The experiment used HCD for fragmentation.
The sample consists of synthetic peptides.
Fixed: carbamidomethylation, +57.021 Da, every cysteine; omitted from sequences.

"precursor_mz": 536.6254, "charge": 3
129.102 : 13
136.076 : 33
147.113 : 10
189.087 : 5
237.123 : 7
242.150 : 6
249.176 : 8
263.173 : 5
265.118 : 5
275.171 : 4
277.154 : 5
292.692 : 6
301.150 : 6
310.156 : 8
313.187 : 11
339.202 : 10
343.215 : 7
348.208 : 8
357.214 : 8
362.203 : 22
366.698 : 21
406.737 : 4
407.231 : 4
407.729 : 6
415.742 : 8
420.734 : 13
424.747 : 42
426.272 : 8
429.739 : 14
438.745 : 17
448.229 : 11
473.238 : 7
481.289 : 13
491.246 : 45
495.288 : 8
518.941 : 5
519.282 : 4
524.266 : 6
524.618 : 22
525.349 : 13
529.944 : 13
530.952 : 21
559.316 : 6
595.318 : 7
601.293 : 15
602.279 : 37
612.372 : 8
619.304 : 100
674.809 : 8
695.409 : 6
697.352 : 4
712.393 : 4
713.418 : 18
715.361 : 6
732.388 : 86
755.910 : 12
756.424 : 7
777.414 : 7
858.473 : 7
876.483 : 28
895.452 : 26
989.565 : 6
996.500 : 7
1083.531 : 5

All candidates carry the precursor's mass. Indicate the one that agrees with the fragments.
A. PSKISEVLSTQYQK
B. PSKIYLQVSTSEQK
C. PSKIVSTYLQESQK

C; PSKIVSTYLQESQK.

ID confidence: confident
Fragment ions:
y(1)-H2O 129.102
Imm-Y 136.076
y(1) 147.113
internal ST 189.087
y(4)-H2O²⁺ 237.123
internal LQ 242.150
b(5)²⁺ 263.173
internal TY 265.118
y(2) 275.171
internal YL 277.154
y(5)-H2O²⁺ 301.150
y(5)²⁺ 310.156
b(3) 313.187
b(7)-H2O²⁺ 348.208
b(7)²⁺ 357.214
y(3) 362.203
y(6)²⁺ 366.698
b(4) 426.272
b(8)-H2O²⁺ 429.739
b(8)²⁺ 438.745
y(7)²⁺ 448.229
y(4)-H2O 473.238
y(4) 491.246
b(9)²⁺ 495.288
precursor-NH3³⁺ 530.952
b(10)²⁺ 559.316
y(5)-H2O 601.293
y(5)-NH3 602.279
b(6) 612.372
y(5) 619.304
b(7)-H2O 695.409
y(12)²⁺ 712.393
b(7) 713.418
y(6)-NH3 715.361
y(6) 732.388
y(13)²⁺ 755.910
b(8)-H2O 858.473
b(8) 876.483
y(7) 895.452
b(9) 989.565
y(8) 996.500
y(9) 1083.531